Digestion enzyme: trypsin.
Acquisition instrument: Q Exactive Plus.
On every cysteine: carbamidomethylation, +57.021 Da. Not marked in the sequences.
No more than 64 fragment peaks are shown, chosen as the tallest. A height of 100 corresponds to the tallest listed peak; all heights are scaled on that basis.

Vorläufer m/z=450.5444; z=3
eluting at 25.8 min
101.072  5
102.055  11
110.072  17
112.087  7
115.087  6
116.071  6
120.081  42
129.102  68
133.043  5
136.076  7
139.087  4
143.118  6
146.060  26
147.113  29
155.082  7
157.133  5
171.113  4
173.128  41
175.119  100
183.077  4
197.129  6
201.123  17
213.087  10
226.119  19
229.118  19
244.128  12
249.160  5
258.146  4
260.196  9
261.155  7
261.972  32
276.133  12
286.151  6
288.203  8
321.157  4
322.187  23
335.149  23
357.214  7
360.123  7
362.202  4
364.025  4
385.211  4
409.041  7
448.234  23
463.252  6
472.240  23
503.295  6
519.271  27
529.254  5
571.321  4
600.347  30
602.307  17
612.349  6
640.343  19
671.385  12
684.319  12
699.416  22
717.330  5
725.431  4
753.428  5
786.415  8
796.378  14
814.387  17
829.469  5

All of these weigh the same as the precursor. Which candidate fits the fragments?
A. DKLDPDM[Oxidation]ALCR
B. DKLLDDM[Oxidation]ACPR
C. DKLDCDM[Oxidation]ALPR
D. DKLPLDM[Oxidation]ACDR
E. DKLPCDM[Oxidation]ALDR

It is A, DKLDPDM[Oxidation]ALCR. The b and y ions that match come to 8 for A, 3 for B, 4 for C, 3 for D and 3 for E.

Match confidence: high, 99%
Marked peaks: 112.087 (Imm-R-NH3), 133.043 (Imm-C(cam)), 175.119 (y1), 226.119 (b2-H2O), 244.128 (b2), 335.149 (y2), 357.214 (b3), 360.123 (int. PDM[Oxidation]), 448.234 (y3), 472.240 (b4), 519.271 (y4), 602.307 (y5-CH4SO), 684.319 (b6), 717.330 (y6-CH4SO), 814.387 (y7-CH4SO)
Another precursor seems to contribute: LDAPTNLR [z=2] - 229.118 (b2), 288.203 (y2), 503.295 (y4), 600.347 (y5), 671.385 (y6), 786.415 (y7)